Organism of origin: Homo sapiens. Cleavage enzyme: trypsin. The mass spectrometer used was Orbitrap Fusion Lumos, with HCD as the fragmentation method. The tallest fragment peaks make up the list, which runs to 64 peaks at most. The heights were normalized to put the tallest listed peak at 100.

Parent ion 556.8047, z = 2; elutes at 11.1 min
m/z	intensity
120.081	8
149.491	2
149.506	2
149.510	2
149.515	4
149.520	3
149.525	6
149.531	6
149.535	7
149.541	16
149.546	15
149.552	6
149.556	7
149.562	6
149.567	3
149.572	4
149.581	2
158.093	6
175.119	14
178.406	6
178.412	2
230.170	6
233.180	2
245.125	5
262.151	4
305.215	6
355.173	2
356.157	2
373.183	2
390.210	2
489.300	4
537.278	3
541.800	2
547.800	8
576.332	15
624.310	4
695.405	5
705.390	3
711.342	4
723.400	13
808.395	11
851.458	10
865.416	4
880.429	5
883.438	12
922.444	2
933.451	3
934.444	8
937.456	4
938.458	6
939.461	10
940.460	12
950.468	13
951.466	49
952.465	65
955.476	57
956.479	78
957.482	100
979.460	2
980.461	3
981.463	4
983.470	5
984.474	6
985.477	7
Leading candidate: [+304.2071]-PSSFQSR - probable, 90%
Calculated mass: 1111.5947 Da
Share of listed intensity explained: 16%
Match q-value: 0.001
Organism: Homo sapiens
Measured neutral mass: 1111.595 Da
Fragment ions: y1 175.119, y2 262.151, y3 390.210, y4 537.278, y5 624.310, y6 711.342, b2 489.300, b3 576.332, b4 723.400, b5 851.458, y1-NH3 158.093, y2-NH3 245.125, y3-NH3 373.183, b4-H2O 705.390, a4 695.405, prec-H2O++ 547.800, imm F 120.081, cleaved tag 305.215